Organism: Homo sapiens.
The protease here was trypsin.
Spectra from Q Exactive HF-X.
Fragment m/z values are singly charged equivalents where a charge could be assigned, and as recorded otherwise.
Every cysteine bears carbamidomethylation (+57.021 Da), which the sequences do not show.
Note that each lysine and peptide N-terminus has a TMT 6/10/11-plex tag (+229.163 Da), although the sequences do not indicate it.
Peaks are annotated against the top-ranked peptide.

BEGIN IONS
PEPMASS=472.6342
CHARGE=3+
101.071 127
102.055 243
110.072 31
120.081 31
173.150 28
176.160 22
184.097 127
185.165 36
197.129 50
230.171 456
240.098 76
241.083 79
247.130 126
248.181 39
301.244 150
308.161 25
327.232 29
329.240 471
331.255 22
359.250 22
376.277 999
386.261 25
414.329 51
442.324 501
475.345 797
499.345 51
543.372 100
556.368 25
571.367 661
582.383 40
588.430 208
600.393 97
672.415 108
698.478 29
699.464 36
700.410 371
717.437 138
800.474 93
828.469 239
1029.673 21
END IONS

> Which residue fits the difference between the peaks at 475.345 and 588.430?
They sit 113.085 apart, and that matches leucine or isoleucine (L/I) (residue mass 113.084).

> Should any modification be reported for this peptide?
No modification to report.

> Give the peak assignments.
- 376.277: y(1)
- 475.345: y(2)
- 588.430: y(3)
- 329.240: b(1)
- 442.324: b(2)
- 571.367: b(3)
- 700.410: b(4)
- 828.469: b(5)
- 359.250: y(1)-NH3
- 698.478: y(4)-H2O
- 699.464: y(4)-NH3
- 301.244: a(1)
- 414.329: a(2)
- 543.372: a(3)
- 672.415: a(4)
- 800.474: a(5)
- 101.071: immonium Q
- 102.055: immonium E
- 230.171: whole tag

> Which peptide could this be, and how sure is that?
VLEEQLVK
Chance of being right: 0.99
Could also be: nothing close

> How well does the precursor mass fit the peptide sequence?
Calculation gives m/z 472.6340, hence an error of +0.5 ppm.

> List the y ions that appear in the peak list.
y1, y2 and y3.